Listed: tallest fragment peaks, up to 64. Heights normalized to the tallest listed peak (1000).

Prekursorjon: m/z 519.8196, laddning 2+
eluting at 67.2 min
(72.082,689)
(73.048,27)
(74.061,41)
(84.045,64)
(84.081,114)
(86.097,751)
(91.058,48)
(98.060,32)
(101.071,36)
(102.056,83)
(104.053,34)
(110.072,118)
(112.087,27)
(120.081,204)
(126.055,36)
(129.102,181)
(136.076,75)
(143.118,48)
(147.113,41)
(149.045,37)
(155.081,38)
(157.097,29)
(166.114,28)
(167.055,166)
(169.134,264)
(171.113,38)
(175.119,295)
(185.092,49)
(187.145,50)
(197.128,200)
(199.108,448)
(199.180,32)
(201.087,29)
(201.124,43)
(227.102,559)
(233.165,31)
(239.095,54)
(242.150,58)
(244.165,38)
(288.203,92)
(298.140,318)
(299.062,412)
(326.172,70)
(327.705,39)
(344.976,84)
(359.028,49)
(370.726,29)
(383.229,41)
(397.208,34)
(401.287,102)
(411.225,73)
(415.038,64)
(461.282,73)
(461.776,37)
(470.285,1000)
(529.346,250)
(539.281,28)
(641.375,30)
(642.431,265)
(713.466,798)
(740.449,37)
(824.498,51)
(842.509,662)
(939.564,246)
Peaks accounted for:
470.285  y8^2
713.466  y6
86.097  immonium L/I
72.082  immonium V
842.509  y7
227.102  int. PE
199.108  int. PE-CO
298.140  int. PEA
175.119  y1
642.431  y5
169.134  a2
529.346  y4
939.564  y8
197.128  b2
401.287  y3
288.203  y2
102.056  immonium E
461.282  y8-H2O^2
411.225  int. PEAL
326.172  b3
84.045  immonium E-H2O
242.150  int. LQ
824.498  y7-H2O
461.776  y8-NH3^2
101.071  immonium Q
397.208  b4
201.087  int. EA
539.281  int. PEALQ
112.087  immonium R-NH3
Potential peptides:
1) VPEALQLLR: almost certain, 99%
Modifications: none
Formula: C47H83N13O13
Calculated monoisotopic mass: 1037.6233 Da
Measured neutral mass: 1037.625 Da
Residues the ladder does not order: none

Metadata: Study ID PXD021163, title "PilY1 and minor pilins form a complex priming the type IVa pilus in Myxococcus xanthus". Sample from Myxococcus xanthus DK 1622. Recorded for this sample: strain: DK1622 derivative. Peptides were produced with trypsin as the protease. Instrument of acquisition: Q Exactive.